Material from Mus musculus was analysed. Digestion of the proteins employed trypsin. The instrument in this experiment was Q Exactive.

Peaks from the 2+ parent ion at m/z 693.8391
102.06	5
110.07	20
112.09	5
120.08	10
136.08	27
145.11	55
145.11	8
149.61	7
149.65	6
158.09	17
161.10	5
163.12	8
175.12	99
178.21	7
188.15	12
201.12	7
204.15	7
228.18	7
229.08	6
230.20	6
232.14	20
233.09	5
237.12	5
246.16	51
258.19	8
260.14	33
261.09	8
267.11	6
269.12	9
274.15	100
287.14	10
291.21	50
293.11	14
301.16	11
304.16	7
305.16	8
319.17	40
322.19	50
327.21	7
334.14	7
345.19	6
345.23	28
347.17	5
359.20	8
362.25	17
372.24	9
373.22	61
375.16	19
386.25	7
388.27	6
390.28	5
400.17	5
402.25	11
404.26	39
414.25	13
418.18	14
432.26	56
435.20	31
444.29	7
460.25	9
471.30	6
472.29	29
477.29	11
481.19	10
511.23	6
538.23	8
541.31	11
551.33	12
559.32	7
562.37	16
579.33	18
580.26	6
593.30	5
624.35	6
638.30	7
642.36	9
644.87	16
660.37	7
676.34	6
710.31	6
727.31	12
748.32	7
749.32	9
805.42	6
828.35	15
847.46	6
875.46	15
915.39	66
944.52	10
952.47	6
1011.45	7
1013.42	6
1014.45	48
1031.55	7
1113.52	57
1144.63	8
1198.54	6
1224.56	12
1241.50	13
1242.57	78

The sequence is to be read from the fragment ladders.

Precursor record: m/z 693.8391 | charge 2+ | neutral mass 1385.664 Da.

y fragments, read from the C-terminus, starting with one water and one proton (19.018):
y1 175.12: +156.10 = R
y2 304.16: +129.04 = E
y3 435.20: +131.04 = M
y5 727.31: +292.11 = possibly E + Y (order not shown)
y6 828.35: +101.04 = T
y7 915.39: +87.04 = S
y8 1014.45: +99.06 = V
y9 1113.52: +99.07 = V
The last y ion falls 273.15 short of MH+, which corresponds to E with the terminal +144.10

Here is the b series, read from the N-terminus and starting from a proton (1.007):
b1 274.15: +273.14 = E with the terminal +144.10
b2 373.22: +99.07 = V
b3 472.29: +99.07 = V
b4 559.32: +87.03 = S
b5 660.37: +101.05 = T
b7 952.47: +292.10 = possibly E + Y (order not shown)
From the final b ion to the full peptide (MH+, water subtracted): 416.19 = a gap (residues unknown)

Result: [iTRAQ4plex]-EVVST[gap 292.10]MER, incomplete where a mass is shown.

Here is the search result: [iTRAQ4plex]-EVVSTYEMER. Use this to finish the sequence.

292.10 Da is YE, whose residues add up to 292.106.
Whole peptide: calculated 1385.662 Da, measured 1385.664.

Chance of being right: 0.99
Identified fragments: [(102.06, "immonium E"), (112.09, "immonium R-NH3"), (136.08, "immonium Y"), (145.11, "tag ion"), (158.09, "y1-NH3"), (175.12, "y1"), (233.09, "int. EM-CO"), (246.16, "a1"), (261.09, "int. EM"), (274.15, "b1"), (287.14, "y2-NH3"), (293.11, "int. YE"), (304.16, "y2"), (345.23, "a2"), (373.22, "b2"), (418.18, "y3-NH3"), (435.20, "y3"), (444.29, "a3"), (472.29, "b3"), (481.19, "int. STYE"), (541.31, "b4-H2O"), (559.32, "b4"), (642.36, "b5-H2O"), (660.37, "b5"), (727.31, "y5"), (805.42, "b6-H2O"), (828.35, "y6"), (915.39, "y7"), (952.47, "b7"), (1014.45, "y8"), (1113.52, "y9")]